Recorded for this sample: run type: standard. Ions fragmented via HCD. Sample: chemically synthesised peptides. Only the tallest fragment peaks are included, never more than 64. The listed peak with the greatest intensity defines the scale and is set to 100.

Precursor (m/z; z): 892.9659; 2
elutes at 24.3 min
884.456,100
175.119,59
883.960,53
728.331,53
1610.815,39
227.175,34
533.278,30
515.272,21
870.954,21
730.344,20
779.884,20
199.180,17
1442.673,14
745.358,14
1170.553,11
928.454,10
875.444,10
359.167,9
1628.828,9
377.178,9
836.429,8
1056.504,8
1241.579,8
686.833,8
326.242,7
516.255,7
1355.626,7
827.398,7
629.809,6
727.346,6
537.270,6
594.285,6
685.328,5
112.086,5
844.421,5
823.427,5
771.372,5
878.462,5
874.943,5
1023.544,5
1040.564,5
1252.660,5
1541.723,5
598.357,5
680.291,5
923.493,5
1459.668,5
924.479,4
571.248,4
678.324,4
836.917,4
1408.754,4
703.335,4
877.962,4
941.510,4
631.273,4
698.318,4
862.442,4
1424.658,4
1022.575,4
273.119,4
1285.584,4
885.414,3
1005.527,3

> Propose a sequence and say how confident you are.
1. LLVSNANQTVPDRSDR: very high, 99%

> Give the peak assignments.
m/z 112.086: imm. R-NH3
m/z 175.119: y1
m/z 199.180: a2
m/z 227.175: b2
m/z 273.119: y2-NH3
m/z 326.242: b3
m/z 359.167: y3-H2O
m/z 377.178: y3
m/z 515.272: y4-H2O
m/z 516.255: y4-NH3
m/z 533.278: y4
m/z 537.270: y9(2+)
m/z 571.248: int PDRSD
m/z 594.285: y10(2+)
m/z 598.357: b6
m/z 629.809: y11(2+)
m/z 631.273: y5-NH3
m/z 678.324: y12-NH3(2+)
m/z 686.833: y12(2+)
m/z 727.346: y6-H2O
m/z 728.331: y6-NH3
m/z 730.344: y13(2+)
m/z 745.358: y6
m/z 771.372: y14-NH3(2+)
m/z 779.884: y14(2+)
m/z 823.427: b8-NH3
m/z 827.398: y7-NH3
m/z 836.429: y15(2+)
m/z 844.421: y7
m/z 883.960: prec-H2O(2+)
m/z 884.456: prec-NH3(2+)
m/z 923.493: b9-H2O
m/z 924.479: b9-NH3
m/z 928.454: y8-NH3
m/z 941.510: b9
m/z 1022.575: b10-H2O
m/z 1023.544: b10-NH3
m/z 1040.564: b10
m/z 1056.504: y9-NH3
m/z 1170.553: y10-NH3
m/z 1241.579: y11-NH3
m/z 1252.660: b12
m/z 1355.626: y12-NH3
m/z 1408.754: b13
m/z 1442.673: y13-NH3
m/z 1459.668: y13
m/z 1541.723: y14-NH3
m/z 1610.815: b15

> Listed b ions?
b2, b3, b6, b9, b10, b12, b13 and b15.